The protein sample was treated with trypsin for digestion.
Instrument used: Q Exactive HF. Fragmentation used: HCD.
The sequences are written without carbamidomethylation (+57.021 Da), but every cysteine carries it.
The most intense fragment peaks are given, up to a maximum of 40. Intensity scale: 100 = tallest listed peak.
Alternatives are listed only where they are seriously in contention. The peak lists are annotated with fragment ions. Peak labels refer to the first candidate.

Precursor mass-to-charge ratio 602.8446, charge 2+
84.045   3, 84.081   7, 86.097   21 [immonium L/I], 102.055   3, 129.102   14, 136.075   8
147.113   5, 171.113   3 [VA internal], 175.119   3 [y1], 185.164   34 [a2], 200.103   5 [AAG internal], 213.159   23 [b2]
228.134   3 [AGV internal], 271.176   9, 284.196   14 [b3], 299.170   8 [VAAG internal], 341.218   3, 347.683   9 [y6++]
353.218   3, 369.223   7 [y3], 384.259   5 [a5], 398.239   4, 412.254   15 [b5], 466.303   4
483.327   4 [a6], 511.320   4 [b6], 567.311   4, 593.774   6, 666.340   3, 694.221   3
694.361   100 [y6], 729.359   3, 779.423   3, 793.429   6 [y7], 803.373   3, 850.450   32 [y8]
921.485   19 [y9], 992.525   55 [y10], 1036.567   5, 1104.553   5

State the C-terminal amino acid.
R, that is, arginine.

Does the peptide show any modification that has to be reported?
None to report.

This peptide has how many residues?
Its length is 12 residues.

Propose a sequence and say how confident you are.
1) LVAAGVPNNPPR, probability 0.99

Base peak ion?
The peak at m/z 694.361 is y6: the last 6 residues (PNNPPR), charge 1+.

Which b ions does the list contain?
b2, b3, b5 and b6.